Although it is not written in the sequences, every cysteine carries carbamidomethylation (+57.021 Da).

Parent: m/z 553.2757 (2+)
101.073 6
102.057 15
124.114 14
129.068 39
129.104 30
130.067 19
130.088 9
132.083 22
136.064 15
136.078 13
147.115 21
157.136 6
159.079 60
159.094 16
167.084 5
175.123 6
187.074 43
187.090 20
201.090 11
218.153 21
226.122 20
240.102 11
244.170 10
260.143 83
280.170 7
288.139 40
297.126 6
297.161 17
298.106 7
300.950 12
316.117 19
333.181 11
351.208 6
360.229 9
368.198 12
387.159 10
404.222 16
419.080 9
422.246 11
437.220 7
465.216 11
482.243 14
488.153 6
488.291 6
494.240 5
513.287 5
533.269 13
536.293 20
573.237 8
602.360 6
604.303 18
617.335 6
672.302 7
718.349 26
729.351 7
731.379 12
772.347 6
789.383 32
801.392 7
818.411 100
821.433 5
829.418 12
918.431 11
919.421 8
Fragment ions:
147.115,y1
360.229,y3
488.291,y4
617.335,y5
731.379,y6
818.411,y7
288.139,b2
129.104,y1-H2O
130.088,y1-NH3
801.392,y7-NH3
494.240,y8-NH3 2+
260.143,a2
101.073,immonium Q
102.057,immonium E
159.094,immonium W
Likeliest peptide: TWSNEQNVK
Certainty: high
Other possibilities: nothing close
Modifications: none | Chemical formula: C47H72N14O17 | Theoretical neutral mass: 1104.5200 Da | Cleavages seen: 6 of 8 | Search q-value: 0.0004 | Order not shown by the fragments: T1-W2, N7-V8

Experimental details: Experimental condition: material: bacterial cells; medium: meat simulation medium; time: exponential growth phase. Digestion was done with trypsin. Run on Q Exactive HF-X, fragmented with HCD.